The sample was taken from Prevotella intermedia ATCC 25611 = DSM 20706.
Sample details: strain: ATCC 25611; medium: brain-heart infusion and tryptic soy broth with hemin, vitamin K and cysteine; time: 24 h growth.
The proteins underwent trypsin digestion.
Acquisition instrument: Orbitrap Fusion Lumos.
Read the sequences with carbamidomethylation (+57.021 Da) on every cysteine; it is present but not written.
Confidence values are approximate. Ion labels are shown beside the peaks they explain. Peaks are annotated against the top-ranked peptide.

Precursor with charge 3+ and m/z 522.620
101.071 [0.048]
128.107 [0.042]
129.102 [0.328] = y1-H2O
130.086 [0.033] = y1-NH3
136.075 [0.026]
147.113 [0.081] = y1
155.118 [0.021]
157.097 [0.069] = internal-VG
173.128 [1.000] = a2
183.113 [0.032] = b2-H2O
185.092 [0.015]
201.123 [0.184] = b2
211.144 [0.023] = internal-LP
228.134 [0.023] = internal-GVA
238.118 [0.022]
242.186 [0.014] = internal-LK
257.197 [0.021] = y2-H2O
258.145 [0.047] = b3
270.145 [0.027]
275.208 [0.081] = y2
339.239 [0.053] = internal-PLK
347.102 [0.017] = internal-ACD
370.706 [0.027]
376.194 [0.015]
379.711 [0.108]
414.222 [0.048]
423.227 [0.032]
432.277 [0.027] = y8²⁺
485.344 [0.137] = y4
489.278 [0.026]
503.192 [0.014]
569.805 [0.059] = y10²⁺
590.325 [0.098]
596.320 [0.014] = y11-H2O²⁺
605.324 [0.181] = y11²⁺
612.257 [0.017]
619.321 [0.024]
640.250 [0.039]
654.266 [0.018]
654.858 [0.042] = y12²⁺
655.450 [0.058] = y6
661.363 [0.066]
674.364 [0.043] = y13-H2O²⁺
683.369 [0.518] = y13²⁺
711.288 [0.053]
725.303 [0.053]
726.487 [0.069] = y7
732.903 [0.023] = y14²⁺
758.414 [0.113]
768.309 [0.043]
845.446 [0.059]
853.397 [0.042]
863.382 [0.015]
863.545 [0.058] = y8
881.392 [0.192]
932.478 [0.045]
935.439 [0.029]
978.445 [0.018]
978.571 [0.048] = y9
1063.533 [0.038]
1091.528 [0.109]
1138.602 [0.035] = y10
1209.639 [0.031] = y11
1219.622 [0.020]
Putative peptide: TVGVACDHAGLPLKK, probability 0.99
Molecular formula: C68H116N20O20S | Theoretical neutral mass: 1564.8395 Da | Matched intensity: 68% | Bond coverage: 12 of 14
Probably mixed in: LSSPATLNSR (2+), giving y3 376.194, y4 489.278, y5 590.325, y6 661.363, y7 758.414, y8 845.446, y9 932.478